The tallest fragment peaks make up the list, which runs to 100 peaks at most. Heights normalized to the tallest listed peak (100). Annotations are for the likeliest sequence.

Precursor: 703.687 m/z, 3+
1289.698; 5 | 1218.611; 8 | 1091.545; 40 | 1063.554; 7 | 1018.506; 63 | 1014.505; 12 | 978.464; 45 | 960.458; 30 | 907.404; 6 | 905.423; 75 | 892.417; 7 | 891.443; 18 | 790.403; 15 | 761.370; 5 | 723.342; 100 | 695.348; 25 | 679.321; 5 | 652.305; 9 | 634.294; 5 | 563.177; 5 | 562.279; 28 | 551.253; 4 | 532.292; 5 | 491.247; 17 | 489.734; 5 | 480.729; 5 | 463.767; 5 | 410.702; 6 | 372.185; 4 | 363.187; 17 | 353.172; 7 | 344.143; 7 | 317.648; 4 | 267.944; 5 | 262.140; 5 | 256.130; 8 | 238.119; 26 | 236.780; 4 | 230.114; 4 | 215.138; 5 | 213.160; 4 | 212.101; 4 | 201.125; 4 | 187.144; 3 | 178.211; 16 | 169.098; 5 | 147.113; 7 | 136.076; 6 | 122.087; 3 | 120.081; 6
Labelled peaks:
136.076 → imm. Y
147.113 → y_1
169.098 → int AP
201.125 → int SL
230.114 → int QT
238.119 → int PAS-H2O
256.130 → int PAS
262.140 → y_2
317.648 → b_6-H2O++
344.143 → int LN[+0.9840]D
353.172 → b_7-H2O++
363.187 → y_3
410.702 → b_8++
480.729 → b_10-H2O++
489.734 → b_10++
491.247 → y_4
551.253 → b_5
562.279 → y_5
634.294 → b_6-H2O
652.305 → b_6
695.348 → a_7
723.342 → b_7
790.403 → y_7
891.443 → b_9
905.423 → y_8
960.458 → b_10-H2O
978.464 → b_10
1018.506 → y_9
1063.554 → a_11
1091.545 → b_11
1218.611 → y_11
Assignment: RSSGYTAPASLLN[+0.9840]DIAQTDK
Confidence: 98%
Could also be: none in contention
Formula: C89H145N25O34
Intensity explained: 85%
Cleavages seen: 14 of 19

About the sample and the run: The study covers Spodoptera frugiperda and Trichoplusia ni. Recorded for this sample: strain: High Five; material: cells; extract: tryptic peptides, high pH reversed-phase prefractionated; method: MaxQuant Andromeda peak list, HCD FTMS. Digestion: trypsin. Note that fragments of known charge are reported as if singly charged.